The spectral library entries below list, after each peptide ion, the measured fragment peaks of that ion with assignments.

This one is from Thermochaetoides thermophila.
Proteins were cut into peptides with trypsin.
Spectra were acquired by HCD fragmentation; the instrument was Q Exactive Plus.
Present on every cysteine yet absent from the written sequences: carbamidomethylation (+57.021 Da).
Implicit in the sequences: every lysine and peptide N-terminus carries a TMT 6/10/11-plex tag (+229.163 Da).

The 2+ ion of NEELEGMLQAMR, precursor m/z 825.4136
104.05 11 immonium M
110.07 19
120.08 23
136.08 8
141.10 15
158.09 9 y1-17
159.09 21
169.10 18
173.47 40
175.12 63 y1
188.16 9
230.17 100 intact tag
242.15 9 internal LQ
247.20 10
248.18 41
289.13 16 y2-17
316.22 10 a1
343.25 9
344.21 32 b1
360.17 12 y3-17
365.24 9
376.27 51
377.20 11 y3
445.26 15 a2
451.23 10
472.30 8
473.26 40 b2
473.33 16
488.23 8 y4-17
504.33 10
505.25 10 y4
523.34 13
562.34 12
574.30 10 a3
602.30 60 b3
618.34 11 y5
638.37 11
672.84 8
715.38 35 b4
804.41 8
806.40 77 y7
816.41 40 p-18^2
816.90 79 p-17^2
827.43 14
844.42 59 b5
887.50 9
901.44 76 b6
935.44 32 y8
1004.49 13 a7
1032.48 77 b7
1048.52 52 y9
1145.57 44 b8
1177.57 48 y10
1273.62 30 b9
1306.61 31 y11
1344.66 20 b10
1420.65 29
1474.66 9
1475.68 16
1477.67 15
1491.68 20
1492.69 79
1494.70 63
1495.70 93
Confidence: 0.99

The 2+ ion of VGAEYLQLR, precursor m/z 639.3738
110.07 10
120.08 8
136.08 71 immonium Y
158.09 8 y1-17
159.09 5
173.47 15
175.12 36 y1
230.17 65 intact tag
248.18 21
271.18 8 y2-17
291.17 6
301.24 21 a1
329.24 17 b1
365.24 18
376.27 34
386.26 6 b2
430.29 6
457.30 6 b3
473.26 7
487.31 20
505.32 8
507.28 12
517.26 8
562.34 41
586.34 34 b4
617.33 7
617.83 8
621.32 6
622.38 11
630.37 10 p-18^2
650.37 42
677.37 28
690.34 8
692.41 19 y5
708.35 6
720.40 7
720.89 5
721.41 100 a5
745.41 13
748.40 44
749.40 60 b5
761.44 17
769.40 6
777.91 13
789.41 5
802.43 6
821.46 6 y6
827.45 6
834.50 5 a6
836.94 10
845.95 8
847.47 6
856.48 7
862.49 30 b6
884.47 39
892.49 6 y7
949.51 53 y8
990.55 29 b7
1048.58 21
1103.61 11
1105.60 9
1120.62 54
1121.62 67
1122.62 78
Confidence: 0.99

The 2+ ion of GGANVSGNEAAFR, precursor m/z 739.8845
112.09 3 immonium R-17
120.08 8 immonium F
146.85 3
158.09 8 y1-17
173.47 7
175.12 32 y1
188.16 3
190.10 4
219.11 3 internal AF
230.17 27 intact tag
259.10 3 internal SGN
259.20 4 a1
287.19 10 b1
305.16 17 y2-17
314.68 4
316.22 3 a2
322.19 5 y2
344.21 9 b2
358.20 3
376.20 6 y3-17
377.71 3
387.25 8 a3
393.22 3 y3
415.25 9 b3
443.73 3
447.23 4 y4-17
464.26 27 y4
499.74 3
501.30 4 a4
508.25 19
529.29 25 b4
535.76 3
543.77 4
593.31 3 y5
600.37 13 a5
628.36 29 b5
690.32 4 y6-17
715.39 19 b6
717.88 3
718.87 5
730.88 21 p-18^2
731.37 40 p-17^2
764.37 9 y7
772.41 12 b7
851.40 23 y8
858.46 3 a8
886.46 17 b8
950.47 8 y9
987.51 7 a9
1015.50 25 b9
1047.48 4 y10-17
1058.55 3 a10
1064.51 11 y10
1069.51 3 b10-17
1086.54 18 b10
1135.55 5 y11
1157.57 24 b11
1192.57 10 y12
1249.59 18
1276.65 4
1303.61 8
1304.62 17
1320.63 30
1321.63 100
Confidence: 0.90

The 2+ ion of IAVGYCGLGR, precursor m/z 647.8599
110.07 12
120.08 6
136.08 7 immonium Y
158.09 4 y1-17
169.13 4
173.47 17
175.12 14 y1
184.10 13
211.11 3
215.11 4 y2-17
230.17 39 intact tag
247.13 20
248.18 16
315.26 9 a1
318.16 13
332.21 11
343.25 12 b1
346.21 5
358.23 4
376.27 8
389.89 5
390.22 6
414.29 11 b2
465.60 4
465.93 8
466.26 4
484.78 4
485.28 5
495.29 14
513.36 6 b3
548.81 8
549.31 13
570.38 6 b4
570.83 4
584.33 12
584.83 20
627.37 4
640.87 13
641.37 21
683.89 4
684.40 8
697.89 37
698.39 100
716.42 4
733.44 8 b5
740.94 8
754.43 7
754.94 25
782.36 11 y7
811.48 5
831.47 8
832.47 10
881.43 9 y8
893.47 12 b6
921.44 5
950.49 10 b7
952.46 27 y9
1063.58 4 b8
1065.55 9
1122.52 4
1136.58 6
1137.58 23
1139.59 26
1140.59 31
Confidence: 0.99

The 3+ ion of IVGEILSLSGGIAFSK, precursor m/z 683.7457
120.08 14 immonium F
136.08 7
158.12 9
159.09 11
173.47 25
183.11 7 internal LS-18
201.12 9 internal LS
230.17 26 intact tag
237.17 31
239.09 9
248.18 7
270.14 11
285.68 10
287.17 6
315.16 7 internal LSGG
355.07 12
359.03 25
359.21 7
376.27 63 y1
423.73 25
427.78 9
429.09 17
433.30 9
462.29 20
463.31 56 y2
471.30 16
472.26 6
473.33 98
492.21 8
507.78 8
518.83 20
520.33 7
544.37 23
549.29 7
569.42 6
570.34 7
571.35 11
577.35 15
590.86 7
610.37 89 y3
628.38 48 b4
642.33 7
681.41 100 y4
741.47 72 b5
747.46 6
794.50 13 y5
815.41 6
815.91 7
846.45 40
851.52 13 y6
854.55 48 b6
908.54 25 y7
923.57 56 b7-18
941.59 41 b7
962.54 6
995.57 25 y8
1014.54 7
1036.66 13 b8-18
1054.67 6 b8
1097.59 8
1098.57 6
1115.59 11
1255.74 32 b11
1929.98 7
Confidence: 0.99

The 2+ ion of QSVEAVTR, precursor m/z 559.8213
107.06 2
112.09 4 immonium R-17
116.07 2
139.95 3
144.08 4
158.09 9 y1-17
173.15 3
173.46 4
175.12 56 y1
186.15 3
201.12 2 internal VT
230.17 31 intact tag
248.18 4
259.14 28 y2-17
276.17 6 y2
330.23 13 a1
337.19 5
344.21 5
358.21 3 y3-17
358.23 23 b1
372.71 4
387.19 3 internal SVEA
417.27 2 a2
445.26 14 b2
446.27 36 y4
472.77 4
507.30 4
516.33 4 a3
526.97 2
527.31 2 b3-17
528.80 3
537.80 32
542.31 2
544.33 15 b3
544.82 3
550.82 18
551.32 20
570.31 2
575.31 9 y5
641.35 2
645.38 6 a4
673.37 61 b4
716.42 4 a5
731.39 3
743.40 5 y7-18
744.41 82 b5
761.41 45 y7
772.39 3
774.39 2
815.48 6 a6
842.48 3
843.48 46 b6
871.47 3
872.45 6
889.47 22
900.50 5
919.48 4
926.52 5 b7-18
944.53 20 b7
946.50 10
960.51 12
961.51 63
962.51 73
963.52 100
Confidence: 0.99